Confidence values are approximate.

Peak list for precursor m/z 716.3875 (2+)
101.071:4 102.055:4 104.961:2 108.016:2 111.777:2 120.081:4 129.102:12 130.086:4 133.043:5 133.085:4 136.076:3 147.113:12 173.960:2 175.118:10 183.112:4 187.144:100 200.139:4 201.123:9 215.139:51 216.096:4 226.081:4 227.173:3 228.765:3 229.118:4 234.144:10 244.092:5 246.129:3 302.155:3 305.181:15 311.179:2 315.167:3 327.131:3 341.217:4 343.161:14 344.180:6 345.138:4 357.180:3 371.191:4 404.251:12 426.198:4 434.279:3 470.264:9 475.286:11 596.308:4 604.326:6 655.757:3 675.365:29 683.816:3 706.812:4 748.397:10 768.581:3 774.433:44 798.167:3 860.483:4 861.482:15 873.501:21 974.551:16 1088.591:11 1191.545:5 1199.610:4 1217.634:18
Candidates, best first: {"TLENTVVAEAVASK": 0.99}
Mods: none
Elemental formula: C61H106N16O23
Bond coverage: 12 of 13
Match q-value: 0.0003
Species: Mus musculus
Measured neutral mass: 1430.760 Da
Order taken from the database: T1-L2
Fragment assignments: 102.055 (immonium E); 129.102 (y1-H2O); 130.086 (y1-NH3); 147.113 (y1); 183.112 (internal-TV-H2O); 187.144 (a2); 201.123 (internal-TV); 215.139 (b2); 216.096 (internal-NT); 226.081 (internal-EN-H2O); 234.144 (y2); 244.092 (internal-EN); 305.181 (y3); 315.167 (internal-NTV); 327.131 (internal-ENT-H2O); 344.180 (b3); 345.138 (internal-ENT); 371.191 (internal-VAEA); 404.251 (y4); 475.286 (y5); 604.326 (y6); 675.365 (y7); 774.433 (y8); 873.501 (y9); 974.551 (y10); 1088.591 (y11); 1217.634 (y12)

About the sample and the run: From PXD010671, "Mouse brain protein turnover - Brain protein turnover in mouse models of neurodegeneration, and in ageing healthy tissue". The sample derives from Mus musculus. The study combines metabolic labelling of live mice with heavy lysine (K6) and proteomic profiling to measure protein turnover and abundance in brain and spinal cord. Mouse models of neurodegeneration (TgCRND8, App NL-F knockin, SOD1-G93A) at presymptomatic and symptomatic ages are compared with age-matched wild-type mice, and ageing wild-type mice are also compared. The sample: medium: heavy lysine (13C6-lysine) diet. Digestion of the proteins employed trypsin. Data were collected with HCD fragmentation on Q Exactive.